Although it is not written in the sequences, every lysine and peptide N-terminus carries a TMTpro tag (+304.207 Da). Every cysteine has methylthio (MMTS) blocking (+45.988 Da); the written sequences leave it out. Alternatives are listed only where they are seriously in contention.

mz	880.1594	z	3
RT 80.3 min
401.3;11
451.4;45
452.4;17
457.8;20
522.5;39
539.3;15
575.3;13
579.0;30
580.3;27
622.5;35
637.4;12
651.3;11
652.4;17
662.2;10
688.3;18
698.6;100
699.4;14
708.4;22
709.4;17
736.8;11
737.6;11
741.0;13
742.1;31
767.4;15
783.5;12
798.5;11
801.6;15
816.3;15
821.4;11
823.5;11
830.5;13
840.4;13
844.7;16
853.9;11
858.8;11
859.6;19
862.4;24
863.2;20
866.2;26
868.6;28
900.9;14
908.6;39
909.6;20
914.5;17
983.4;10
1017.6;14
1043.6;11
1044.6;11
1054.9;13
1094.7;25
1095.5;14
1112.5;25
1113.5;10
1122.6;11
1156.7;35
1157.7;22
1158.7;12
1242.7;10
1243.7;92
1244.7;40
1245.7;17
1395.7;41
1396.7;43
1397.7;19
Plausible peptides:
#1 TGPQLLELSPGEGFSIQEK (99%)
Modified residues: only the fixed ones
Monoisotopic mass: 2637.4511 Da
Precursor error: +2.0 ppm
Protein match: Dystonin (DST, Q03001)
Residues: 6000-6018
Organism: Homo sapiens
Peak assignments: [(451.4, "y1"), (580.3, "y2"), (708.4, "y3"), (821.4, "y4"), (908.6, "y5"), (1112.5, "y7"), (1395.7, "y10"), (698.6, "y10++"), (742.1, "y11++"), (798.5, "y12++"), (688.3, "b4"), (914.5, "b6"), (1043.6, "b7"), (522.5, "b7++"), (1156.7, "b8"), (1243.7, "b9"), (622.5, "b9++"), (866.2, "b14++"), (1094.7, "b18++"), (783.5, "b13-H2O++ or b5-H2O"), (452.4, "y1 isotope"), (1113.5, "y7 isotope"), (1157.7, "b8 isotope"), (1244.7, "b9 isotope"), (1396.7, "y10 isotope")]

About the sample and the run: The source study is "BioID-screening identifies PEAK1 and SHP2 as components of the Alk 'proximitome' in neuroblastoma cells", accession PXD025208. The sample under study is from Homo sapiens. Recorded for this sample: strain: neuroblastoma cell line expressing inducible ALK-BirA*; material: cells; extract: streptavidin pull-down of biotinylated proteins. The proteins were cleaved with trypsin. Acquisition: CID on Orbitrap Fusion Lumos. Fragment tolerance: 0.5 m/z.